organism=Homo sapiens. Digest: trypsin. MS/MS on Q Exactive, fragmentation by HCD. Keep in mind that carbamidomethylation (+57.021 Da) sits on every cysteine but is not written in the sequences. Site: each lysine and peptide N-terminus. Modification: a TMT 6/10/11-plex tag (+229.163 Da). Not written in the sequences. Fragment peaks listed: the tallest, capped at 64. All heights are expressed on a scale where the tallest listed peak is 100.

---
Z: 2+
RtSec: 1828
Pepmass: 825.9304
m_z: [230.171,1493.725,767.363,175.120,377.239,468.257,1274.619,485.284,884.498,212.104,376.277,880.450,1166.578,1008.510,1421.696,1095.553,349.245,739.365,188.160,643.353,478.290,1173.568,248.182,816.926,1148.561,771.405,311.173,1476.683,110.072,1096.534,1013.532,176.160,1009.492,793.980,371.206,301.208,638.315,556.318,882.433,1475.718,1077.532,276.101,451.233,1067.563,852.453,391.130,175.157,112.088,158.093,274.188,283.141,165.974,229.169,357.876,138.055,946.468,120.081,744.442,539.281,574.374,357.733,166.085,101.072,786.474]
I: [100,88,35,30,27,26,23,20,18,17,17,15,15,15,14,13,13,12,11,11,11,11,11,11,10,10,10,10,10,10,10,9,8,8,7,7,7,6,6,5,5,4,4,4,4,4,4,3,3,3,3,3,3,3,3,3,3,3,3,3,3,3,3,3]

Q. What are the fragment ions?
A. 175.120 y1; 274.188 y2; 485.284 y4; 556.318 y5; 643.353 y6; 771.405 y7; 884.498 y8; 1013.532 y9; 1173.568 y10; 1274.619 y11; 377.239 b1; 478.290 b2; 638.315 b3; 767.363 b4; 880.450 b5; 1008.510 b6; 1095.553 b7; 1166.578 b8; 158.093 y1-17; 371.206 y3-17; 468.257 y4-17; 1077.532 b7-18; 1148.561 b8-18; 349.245 a1; 739.365 a4; 852.453 a5; 816.926 p-18^2; 212.104 internal PN; 283.141 internal APN; 311.173 internal PNV; 391.130 internal TCE; 101.072 Q immonium; 112.088 R-17 immonium; 120.081 F immonium; 230.171 intact tag

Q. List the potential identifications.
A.
1. FTCEIQSAPNVR (0.99)

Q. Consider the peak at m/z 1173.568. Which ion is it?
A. Peak at m/z 1173.568, assigned y10: the last 10 residues (CEIQSAPNVR), charge 1+.